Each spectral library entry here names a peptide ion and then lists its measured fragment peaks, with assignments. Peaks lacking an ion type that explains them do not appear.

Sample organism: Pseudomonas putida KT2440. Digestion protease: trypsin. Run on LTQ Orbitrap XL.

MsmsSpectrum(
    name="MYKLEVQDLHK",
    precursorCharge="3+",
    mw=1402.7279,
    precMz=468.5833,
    data={
    101.07: (7, "imm Q"),
    104.05: (67, "imm M"),
    110.07: (45, "imm H"),
    129.10: (100, "y1-18"),
    130.09: (3, "y1-17"),
    136.08: (13, "imm Y"),
    147.11: (13, "y1"),
    267.12: (26, "a2"),
    284.17: (10, "y2"),
    292.16: (11, "internal YK"),
    343.16: (7, "internal VQD"),
    397.26: (3, "y3"),
    512.28: (10, "y4"),
    555.32: (7, "y9^2+"),
    623.32: (6, "y5-17"),
    636.85: (8, "y10^2+"),
    640.34: (7, "y5"),
    739.41: (3, "y6"),
    868.45: (7, "y7"),
    981.54: (26, "y8")
}
)
Reliability: 99%

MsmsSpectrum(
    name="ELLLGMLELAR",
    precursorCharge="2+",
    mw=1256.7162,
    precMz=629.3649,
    data={
    102.06: (10, "a1"),
    104.05: (6, "imm M"),
    175.12: (16, "y1"),
    199.18: (10, "internal LL-28"),
    215.14: (45, "a2"),
    225.12: (3, "b2-18"),
    227.18: (2, "internal LL"),
    243.13: (64, "b2"),
    338.21: (8, "b3-18"),
    356.22: (18, "b3"),
    488.28: (8, "y4"),
    601.37: (14, "y5"),
    732.41: (5, "y6"),
    789.43: (100, "y7"),
    902.51: (50, "y8"),
    1015.60: (19, "y9")
}
)
Reliability: 85%
Runners-up: ELLLGMLEIAR [10%]

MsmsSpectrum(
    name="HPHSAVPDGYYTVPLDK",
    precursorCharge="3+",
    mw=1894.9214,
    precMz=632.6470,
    data={
    136.08: (68, "imm Y"),
    173.13: (49, "internal TV-28"),
    201.12: (28, "internal TV"),
    213.09: (8, "internal PD"),
    235.12: (12, "b2"),
    262.14: (9, "y2"),
    270.11: (11, "internal PDG"),
    326.17: (4, "internal PLD"),
    354.17: (4, "b3-18"),
    395.20: (14, "internal HSAV"),
    472.28: (100, "y4"),
    571.35: (13, "y5"),
    611.30: (21, "b6-18"),
    629.32: (38, "b6"),
    634.31: (8, "y11^2+"),
    672.39: (28, "y6"),
    835.45: (27, "y7"),
    898.42: (12, "b9")
}
)
Reliability: 99%